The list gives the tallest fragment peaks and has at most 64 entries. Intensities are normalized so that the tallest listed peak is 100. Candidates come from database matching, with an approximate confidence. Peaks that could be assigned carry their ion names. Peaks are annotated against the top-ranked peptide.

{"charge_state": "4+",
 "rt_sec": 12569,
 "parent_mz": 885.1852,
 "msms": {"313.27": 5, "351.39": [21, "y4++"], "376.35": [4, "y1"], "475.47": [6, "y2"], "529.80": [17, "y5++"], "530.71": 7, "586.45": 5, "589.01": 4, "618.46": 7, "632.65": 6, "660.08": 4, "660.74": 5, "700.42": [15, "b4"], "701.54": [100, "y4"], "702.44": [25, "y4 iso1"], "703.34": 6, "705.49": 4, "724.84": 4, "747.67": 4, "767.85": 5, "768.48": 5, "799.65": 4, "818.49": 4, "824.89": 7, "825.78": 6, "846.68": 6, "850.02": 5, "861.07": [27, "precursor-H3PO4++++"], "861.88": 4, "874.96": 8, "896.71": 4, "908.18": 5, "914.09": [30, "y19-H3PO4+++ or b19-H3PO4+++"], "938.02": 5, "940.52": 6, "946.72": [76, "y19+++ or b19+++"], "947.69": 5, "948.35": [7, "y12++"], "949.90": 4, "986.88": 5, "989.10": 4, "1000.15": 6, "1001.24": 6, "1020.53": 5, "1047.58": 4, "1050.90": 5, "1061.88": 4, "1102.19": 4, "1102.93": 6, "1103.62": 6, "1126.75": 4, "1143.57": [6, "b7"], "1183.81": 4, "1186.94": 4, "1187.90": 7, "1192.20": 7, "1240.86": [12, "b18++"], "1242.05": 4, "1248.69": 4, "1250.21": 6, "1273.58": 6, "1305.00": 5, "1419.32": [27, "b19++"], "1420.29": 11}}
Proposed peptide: (+229.16)-NIDQS(+79.97)EFEGFS(+79.97)FVNSEFLK(+229.16)PEVK(+229.16) [probable]
Calculated mass: 3536.7126 Da | Error: -0.3 ppm | Explained intensity: 59% | Backbone bonds with an ion: 7 of 22 | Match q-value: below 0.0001 | From protein: Isoform Beta-II of Protein kinase C beta type (Prkcb, P68404-2) | Taxon: Mus musculus | Observed mass: 3536.712 Da | Order taken from the database: N1-Q4, S5-F7, E8-S11, F12-L18, P20-E21

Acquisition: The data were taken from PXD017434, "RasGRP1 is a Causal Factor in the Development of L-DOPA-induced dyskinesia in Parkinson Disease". The origin of the sample is Mus musculus. Conditions of this sample: material: striatum; treatment: L-DOPA; extract: phosphopeptide enrichment (Fe-NTA). Digestion was done with trypsin. Fragmentation by CID; spectra measured on Orbitrap Fusion. Fragments were measured at unit resolution, so match them within 0.5 m/z.